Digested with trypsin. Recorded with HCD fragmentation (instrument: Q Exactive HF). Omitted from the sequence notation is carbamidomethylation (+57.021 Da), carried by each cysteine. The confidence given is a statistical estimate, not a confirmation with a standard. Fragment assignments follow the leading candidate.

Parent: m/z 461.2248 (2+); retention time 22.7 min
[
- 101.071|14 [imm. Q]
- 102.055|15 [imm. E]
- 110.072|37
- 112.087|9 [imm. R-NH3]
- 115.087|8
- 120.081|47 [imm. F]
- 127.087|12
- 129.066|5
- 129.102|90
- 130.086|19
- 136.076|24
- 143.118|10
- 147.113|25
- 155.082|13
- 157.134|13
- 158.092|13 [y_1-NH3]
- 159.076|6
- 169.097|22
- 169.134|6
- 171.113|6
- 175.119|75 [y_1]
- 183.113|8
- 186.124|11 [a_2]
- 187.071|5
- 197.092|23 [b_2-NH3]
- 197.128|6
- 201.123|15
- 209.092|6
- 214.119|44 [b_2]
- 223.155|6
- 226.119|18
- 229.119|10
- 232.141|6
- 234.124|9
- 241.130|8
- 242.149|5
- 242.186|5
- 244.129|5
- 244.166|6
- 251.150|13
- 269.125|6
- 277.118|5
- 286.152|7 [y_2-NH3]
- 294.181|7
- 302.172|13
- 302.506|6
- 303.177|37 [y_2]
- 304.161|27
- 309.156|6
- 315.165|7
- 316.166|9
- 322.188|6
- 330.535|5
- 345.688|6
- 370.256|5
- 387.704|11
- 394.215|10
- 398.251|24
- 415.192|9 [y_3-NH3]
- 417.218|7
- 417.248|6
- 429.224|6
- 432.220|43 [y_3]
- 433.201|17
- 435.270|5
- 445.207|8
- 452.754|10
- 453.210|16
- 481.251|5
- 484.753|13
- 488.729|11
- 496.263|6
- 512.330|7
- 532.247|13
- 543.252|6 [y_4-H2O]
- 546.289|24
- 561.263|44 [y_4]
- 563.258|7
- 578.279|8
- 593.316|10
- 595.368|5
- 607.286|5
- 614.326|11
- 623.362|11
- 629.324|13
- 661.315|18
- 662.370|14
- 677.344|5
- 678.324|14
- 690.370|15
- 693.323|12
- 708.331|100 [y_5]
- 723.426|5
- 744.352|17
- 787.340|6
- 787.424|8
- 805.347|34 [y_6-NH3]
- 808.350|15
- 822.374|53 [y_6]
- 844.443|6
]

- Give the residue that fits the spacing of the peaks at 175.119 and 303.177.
  Subtraction gives 128.058, which matches the residue mass of glutamine (Q) (128.059).

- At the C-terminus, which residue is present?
  Residue: arginine (R).

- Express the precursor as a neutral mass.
  It comes to 920.435 Da, via (m/z − 1.00728) × 2.

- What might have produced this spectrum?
  VNFEEQR [confident]
Probably mixed in: LDM[+15.9949]EIER (2+, m/z 461.22): b_2 229.119, y_2 304.161, y_3 417.248, y_4 546.289, y_5 693.323, y_6 808.350